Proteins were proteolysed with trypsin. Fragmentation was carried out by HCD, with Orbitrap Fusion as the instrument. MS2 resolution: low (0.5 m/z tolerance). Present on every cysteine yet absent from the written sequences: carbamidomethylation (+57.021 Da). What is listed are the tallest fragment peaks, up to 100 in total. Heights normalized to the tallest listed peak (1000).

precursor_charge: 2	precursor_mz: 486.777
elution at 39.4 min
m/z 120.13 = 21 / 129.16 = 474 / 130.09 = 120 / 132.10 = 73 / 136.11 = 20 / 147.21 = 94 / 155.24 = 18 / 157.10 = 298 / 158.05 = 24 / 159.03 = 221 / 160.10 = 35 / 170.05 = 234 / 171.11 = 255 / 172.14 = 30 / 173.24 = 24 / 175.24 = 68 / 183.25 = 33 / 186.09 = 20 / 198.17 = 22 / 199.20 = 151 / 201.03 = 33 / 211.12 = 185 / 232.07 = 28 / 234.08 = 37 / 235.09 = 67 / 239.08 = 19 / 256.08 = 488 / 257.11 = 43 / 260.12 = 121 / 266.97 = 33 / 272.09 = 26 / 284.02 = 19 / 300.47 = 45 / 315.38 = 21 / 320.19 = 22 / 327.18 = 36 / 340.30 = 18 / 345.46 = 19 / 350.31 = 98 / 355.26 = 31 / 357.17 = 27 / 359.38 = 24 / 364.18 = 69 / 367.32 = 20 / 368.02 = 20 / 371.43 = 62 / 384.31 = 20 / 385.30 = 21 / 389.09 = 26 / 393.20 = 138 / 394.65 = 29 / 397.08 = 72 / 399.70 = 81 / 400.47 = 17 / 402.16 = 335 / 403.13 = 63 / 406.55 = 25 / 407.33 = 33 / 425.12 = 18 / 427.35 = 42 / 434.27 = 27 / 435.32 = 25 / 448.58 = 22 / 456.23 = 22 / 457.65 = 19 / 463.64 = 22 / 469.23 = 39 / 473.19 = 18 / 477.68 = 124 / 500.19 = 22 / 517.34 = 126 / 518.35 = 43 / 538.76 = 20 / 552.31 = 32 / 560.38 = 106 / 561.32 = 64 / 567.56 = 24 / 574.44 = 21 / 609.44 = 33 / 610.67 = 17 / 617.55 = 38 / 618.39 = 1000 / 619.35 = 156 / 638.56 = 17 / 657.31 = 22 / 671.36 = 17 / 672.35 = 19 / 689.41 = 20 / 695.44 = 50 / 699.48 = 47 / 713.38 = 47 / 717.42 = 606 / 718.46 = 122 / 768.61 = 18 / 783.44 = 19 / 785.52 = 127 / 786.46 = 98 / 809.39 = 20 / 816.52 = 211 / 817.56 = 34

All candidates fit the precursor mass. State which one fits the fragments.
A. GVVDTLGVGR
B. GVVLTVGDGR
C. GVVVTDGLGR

GVVVTDGLGR, choice C. The number of matched b and y ions is 8 for A, 7 for B and 13 for C.

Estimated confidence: confident, 99%
Peak annotations: 129.16 = a2, 157.10 = b2, 175.24 = y1, 256.08 = b3, 350.31 = y7-H2O++, 355.26 = b4, 384.31 = y4-H2O, 385.30 = y4-NH3, 402.16 = y4, 403.13 = y4 isotope, 456.23 = b5, 477.68 = parent-H2O++, 517.34 = y5, 518.35 = y5 isotope, 618.39 = y6, 619.35 = y6 isotope, 699.48 = y7-H2O, 717.42 = y7, 718.46 = y7 isotope, 816.52 = y8, 817.56 = y8 isotope